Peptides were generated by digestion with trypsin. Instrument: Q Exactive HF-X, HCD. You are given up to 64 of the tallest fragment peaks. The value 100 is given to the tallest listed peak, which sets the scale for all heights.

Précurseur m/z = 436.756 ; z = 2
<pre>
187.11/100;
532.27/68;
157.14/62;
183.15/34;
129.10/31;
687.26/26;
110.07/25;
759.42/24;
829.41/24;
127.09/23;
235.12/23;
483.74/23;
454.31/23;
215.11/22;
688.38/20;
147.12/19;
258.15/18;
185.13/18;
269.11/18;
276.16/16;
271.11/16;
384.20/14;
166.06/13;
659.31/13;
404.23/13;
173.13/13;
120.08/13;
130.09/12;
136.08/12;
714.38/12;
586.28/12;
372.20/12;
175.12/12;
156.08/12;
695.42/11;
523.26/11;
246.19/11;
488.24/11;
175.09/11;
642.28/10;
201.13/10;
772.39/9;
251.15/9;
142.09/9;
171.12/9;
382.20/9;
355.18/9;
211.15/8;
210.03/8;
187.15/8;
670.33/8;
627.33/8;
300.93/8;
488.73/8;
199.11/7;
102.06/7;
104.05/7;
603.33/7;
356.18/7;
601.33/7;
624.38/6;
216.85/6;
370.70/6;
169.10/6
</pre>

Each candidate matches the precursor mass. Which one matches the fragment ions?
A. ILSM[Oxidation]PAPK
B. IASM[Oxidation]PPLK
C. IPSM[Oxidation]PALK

B fits best.

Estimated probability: 0.98
Ion assignments: {"104.05": "immonium M", "129.10": "y1-18", "130.09": "y1-17", "147.12": "y1", "157.14": "a2", "185.13": "b2", "454.31": "y4", "624.38": "y6-64", "688.38": "y6", "695.42": "y7-64", "759.42": "y7"}